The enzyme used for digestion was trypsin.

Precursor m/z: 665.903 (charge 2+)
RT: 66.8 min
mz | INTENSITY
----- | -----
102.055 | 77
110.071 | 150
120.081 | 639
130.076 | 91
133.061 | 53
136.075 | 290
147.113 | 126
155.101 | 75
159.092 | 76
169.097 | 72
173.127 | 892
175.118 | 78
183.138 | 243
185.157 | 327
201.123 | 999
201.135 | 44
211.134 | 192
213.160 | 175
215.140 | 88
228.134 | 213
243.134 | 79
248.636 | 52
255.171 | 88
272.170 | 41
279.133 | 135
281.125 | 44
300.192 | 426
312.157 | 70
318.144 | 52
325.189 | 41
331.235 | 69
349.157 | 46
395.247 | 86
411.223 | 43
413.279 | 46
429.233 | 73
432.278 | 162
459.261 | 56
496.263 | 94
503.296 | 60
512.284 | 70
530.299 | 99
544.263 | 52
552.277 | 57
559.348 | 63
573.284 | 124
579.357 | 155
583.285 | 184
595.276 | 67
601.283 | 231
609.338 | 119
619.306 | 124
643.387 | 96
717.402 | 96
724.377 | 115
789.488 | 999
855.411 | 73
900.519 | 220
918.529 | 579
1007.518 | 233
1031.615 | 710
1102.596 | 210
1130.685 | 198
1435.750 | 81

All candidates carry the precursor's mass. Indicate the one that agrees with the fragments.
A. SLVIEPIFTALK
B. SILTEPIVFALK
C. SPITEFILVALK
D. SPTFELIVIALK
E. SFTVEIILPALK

It is A, SLVIEPIFTALK. The matched b and y ions number 12 for A, 4 for B, 2 for C, 2 for D and 2 for E.

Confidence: 99%
Ions assigned: y1 = 147.113 | y3 = 331.235 | y4 = 432.278 | y5 = 579.357 | y7 = 789.488 | y7^2+ = 395.247 | y8 = 918.529 | y9 = 1031.615 | y10 = 1130.685 | b2 = 201.123 | b3 = 300.192 | b4 = 413.279 | y8-H2O = 900.519 | a2 = 173.127 | internal-LV = 213.160 | internal-IE-CO = 215.140 | internal-IE = 243.134 | internal-PIFT = 459.261 | internal-PIFTA = 530.299 | immonium E = 102.055 | immonium F = 120.081